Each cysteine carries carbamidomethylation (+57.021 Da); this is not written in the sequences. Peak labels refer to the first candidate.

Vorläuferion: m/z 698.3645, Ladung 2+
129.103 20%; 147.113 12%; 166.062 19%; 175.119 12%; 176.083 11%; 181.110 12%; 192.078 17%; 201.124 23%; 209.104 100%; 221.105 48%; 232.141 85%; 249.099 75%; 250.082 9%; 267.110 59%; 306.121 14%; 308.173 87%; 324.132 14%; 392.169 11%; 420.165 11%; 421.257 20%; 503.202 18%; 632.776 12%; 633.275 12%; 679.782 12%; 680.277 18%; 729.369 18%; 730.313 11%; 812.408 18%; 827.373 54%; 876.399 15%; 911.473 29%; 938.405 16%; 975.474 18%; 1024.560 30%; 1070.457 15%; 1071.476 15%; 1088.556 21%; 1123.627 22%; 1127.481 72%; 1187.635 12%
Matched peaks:
mz,ion
181.110,a2
209.104,b2
308.173,b3
421.257,b4
729.369,y7
812.408,y8-CH4SO
876.399,y8
911.473,y9-CH4SO
975.474,y9
1024.560,y10-CH4SO
1088.556,y10
1123.627,y11-CH4SO
1187.635,y11
Top candidate: AHVIVM(ox)GATNRPN
Certainty: 0.90
Mods: oxidation on M6; Monoisotopic mass: 1394.7089 Da; Mass error: +4.0 ppm; Matched intensity: 37%; Cleavages seen: 5 of 12; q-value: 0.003; Termini: one end was not made by the enzyme; Stretches of unproven order: A1-H2, G7-N13

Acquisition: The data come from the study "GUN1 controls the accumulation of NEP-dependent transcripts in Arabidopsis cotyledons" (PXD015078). Sample origin: Arabidopsis thaliana. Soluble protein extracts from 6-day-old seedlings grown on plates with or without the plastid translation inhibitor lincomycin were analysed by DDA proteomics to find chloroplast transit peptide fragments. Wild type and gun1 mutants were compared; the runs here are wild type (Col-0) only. Recorded for this sample: strain: Col-0; genotype: wild type; material: seedlings (cotyledons); treatment: none (no lincomycin); time: 6 days after sowing; extract: soluble protein fraction. Enzyme used for proteolysis: trypsin. Measurements were performed with Q Exactive as the instrument.